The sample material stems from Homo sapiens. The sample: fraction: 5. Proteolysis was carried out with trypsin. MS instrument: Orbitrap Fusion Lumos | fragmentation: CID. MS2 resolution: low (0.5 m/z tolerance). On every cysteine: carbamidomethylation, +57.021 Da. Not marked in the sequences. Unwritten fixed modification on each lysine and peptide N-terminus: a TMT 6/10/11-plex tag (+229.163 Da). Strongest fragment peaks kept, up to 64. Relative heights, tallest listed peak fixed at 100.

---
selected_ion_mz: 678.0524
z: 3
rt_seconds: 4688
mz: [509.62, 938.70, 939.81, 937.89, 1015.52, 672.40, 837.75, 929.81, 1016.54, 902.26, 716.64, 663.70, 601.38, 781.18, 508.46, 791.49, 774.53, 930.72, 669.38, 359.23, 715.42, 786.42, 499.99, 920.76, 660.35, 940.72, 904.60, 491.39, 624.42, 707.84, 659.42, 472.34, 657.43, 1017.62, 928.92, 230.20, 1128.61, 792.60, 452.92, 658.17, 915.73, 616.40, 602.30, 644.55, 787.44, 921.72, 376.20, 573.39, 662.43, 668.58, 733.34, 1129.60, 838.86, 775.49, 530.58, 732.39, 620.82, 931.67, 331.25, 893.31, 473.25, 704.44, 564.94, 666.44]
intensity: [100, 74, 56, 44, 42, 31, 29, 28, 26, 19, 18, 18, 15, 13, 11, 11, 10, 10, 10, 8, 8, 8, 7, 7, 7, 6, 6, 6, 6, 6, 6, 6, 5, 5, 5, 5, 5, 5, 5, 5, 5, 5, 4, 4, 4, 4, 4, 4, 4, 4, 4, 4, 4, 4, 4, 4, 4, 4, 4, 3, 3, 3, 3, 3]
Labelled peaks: 704.44: y4, 791.49: y5, 904.60: y6, 509.62: y7++, 659.42: y10++, 716.64: y11++, 781.18: y12++, 837.75: y13++, 359.23: b1, 472.34: b2, 601.38: b3, 715.42: b4, 786.42: b5, 1015.52: b7, 508.46: b7++, 1128.61: b8, 564.94: b8++, 929.81: b13++, 616.40: y3-NH3, 774.53: y5-NH3, 331.25: a1, 573.39: a3, 672.40: precursor-H2O+++, 602.30: b3 13C, 775.49: y5-NH3 13C, 787.44: b5 13C, 792.60: y5 13C, 1016.54: b7 13C, 1129.60: b8 13C
Candidates, best first:
1. ELENANDLLSATKR (secure)
Chemical formula: C81[13C]8H152N22[15N]2O29; Intensity explained: 53%; From protein: Nucleoprotein TPR (TPR, P12270); Taxon: Homo sapiens; Measured neutral mass: 2031.135 Da